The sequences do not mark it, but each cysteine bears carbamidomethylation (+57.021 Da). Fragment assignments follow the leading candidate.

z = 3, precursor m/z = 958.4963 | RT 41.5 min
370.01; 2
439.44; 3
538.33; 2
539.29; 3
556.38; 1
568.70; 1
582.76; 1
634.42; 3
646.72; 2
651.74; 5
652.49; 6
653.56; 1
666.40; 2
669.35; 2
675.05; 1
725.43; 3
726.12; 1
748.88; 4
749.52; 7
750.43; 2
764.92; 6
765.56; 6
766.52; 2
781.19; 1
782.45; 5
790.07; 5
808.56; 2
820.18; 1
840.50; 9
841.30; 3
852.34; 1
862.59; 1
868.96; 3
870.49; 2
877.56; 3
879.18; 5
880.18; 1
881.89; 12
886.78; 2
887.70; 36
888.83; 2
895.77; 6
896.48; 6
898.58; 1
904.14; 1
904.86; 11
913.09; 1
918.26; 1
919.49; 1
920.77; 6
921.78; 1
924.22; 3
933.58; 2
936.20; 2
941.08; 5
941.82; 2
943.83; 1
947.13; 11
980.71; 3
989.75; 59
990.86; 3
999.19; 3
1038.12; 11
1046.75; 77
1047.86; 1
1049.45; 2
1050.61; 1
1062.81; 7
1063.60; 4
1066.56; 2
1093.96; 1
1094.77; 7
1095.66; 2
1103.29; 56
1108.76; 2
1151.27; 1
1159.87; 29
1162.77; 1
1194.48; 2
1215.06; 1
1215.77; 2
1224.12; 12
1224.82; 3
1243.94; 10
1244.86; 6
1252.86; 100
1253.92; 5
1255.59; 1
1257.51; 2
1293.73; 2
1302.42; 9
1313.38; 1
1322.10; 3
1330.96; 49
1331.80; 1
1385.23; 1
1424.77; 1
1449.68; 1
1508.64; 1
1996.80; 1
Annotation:
- 749.52: y6
- 877.56: y7
- 439.44: y7++
- 646.72: y11++
- 725.43: y13++
- 790.07: y14++
- 840.50: y15++
- 904.86: y16++
- 989.75: y18++
- 1046.75: y19++
- 1103.29: y20++
- 1159.87: y21++
- 1224.12: y22++
- 1252.86: y23++
- 1302.42: y24++
- 1330.96: y25++
- 887.70: y25+++
- 920.77: y26+++
- 669.35: b7
- 782.45: b8
- 896.48: b9
- 1066.56: b11
- 999.19: b20++
- 634.42: y5-H2O
- 895.77: y16-H2O++
- 980.71: y18-H2O++
- 1243.94: y23-H2O++
- 539.29: b6-NH3
- 765.56: b8-NH3
- 750.43: y6 isotope
- 766.52: b8-NH3 isotope
Assignment: NVGVGELLNGLQTETGETALKPYQEGR - 99%
Mods: none
Chemical formula: C123H201N35O44
Monoisotopic mass: 2872.4567 Da
Cleavages seen: 16 of 26
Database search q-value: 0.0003
Observed mass: 2872.467 Da
Stretches of unproven order: G10-L11, T15-G16, E17-L20, P22-R27

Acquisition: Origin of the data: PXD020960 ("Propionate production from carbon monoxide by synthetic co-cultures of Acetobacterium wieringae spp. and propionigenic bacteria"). Organisms in this study: Acetobacterium wieringae and Anaerotignum neopropionicum DSM 3847. Recorded for this sample: strain: Acetobacterium wieringae strain JM + Anaerotignum neopropionicum DSM 3847; material: cell pellet; treatment: carbon monoxide with 20 mM acetate; medium: basal medium with 1 mM formate, 0.1 g/L yeast extract, 20 mM acetate, CO/N2/CO2 (50:30:20) headspace; time: day 4; extract: SDS lysate, in-gel trypsin digest; fraction: gel slice 1. The peptides come from proteins digested with trypsin. Instrument: LTQ Orbitrap; fragmentation: CID. The fragment scans are low resolution (about ±0.5 m/z).